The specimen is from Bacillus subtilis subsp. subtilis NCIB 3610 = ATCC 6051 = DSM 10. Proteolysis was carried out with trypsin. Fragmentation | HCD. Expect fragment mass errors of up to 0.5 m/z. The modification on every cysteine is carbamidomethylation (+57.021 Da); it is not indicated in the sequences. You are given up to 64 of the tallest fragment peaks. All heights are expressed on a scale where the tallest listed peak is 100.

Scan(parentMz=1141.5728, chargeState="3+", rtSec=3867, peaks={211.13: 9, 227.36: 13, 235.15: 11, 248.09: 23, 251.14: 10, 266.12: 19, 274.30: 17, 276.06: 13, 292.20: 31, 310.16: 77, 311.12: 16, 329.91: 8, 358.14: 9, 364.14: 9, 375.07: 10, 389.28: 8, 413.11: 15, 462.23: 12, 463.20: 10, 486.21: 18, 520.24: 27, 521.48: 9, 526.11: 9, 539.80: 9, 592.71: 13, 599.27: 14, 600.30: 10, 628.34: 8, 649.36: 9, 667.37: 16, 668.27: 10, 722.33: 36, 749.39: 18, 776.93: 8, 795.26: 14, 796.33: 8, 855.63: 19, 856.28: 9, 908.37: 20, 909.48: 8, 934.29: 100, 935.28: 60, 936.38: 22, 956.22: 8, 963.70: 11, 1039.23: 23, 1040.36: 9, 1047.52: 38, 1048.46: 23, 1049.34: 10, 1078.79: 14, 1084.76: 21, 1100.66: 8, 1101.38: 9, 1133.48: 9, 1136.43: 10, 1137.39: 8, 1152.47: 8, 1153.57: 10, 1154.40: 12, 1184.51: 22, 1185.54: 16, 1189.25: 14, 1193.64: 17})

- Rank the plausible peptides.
  ATHPLFQIMLAFQNTPDAELHLPDMESSLR
Conf.: almost certain
Close rivals: none found

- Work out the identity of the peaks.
  934.29 → y8
310.16 → b3
935.28 → y8 isotope
1047.52 → y9
722.33 → y6
292.20 → b3-H2O
520.24 → b5 or b9 2+
1048.46 → y9 isotope
1184.51 → y10
908.37 → b8
855.63 → y15 2+
1185.54 → y10 isotope
667.37 → b6
795.26 → b7
592.71 → y10 2+
462.23 → y4
963.70 → b17 2+
1136.43 → y20 2+
375.07 → y3
358.14 → y3-NH3
649.36 → b6-H2O or y11 2+
1152.47 → b10
796.33 → b7 isotope
1100.66 → y19 2+
909.48 → b8 isotope

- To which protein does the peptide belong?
  Dimodular nonribosomal peptide synthase (dhbF, P45745), residues 1391 to 1420.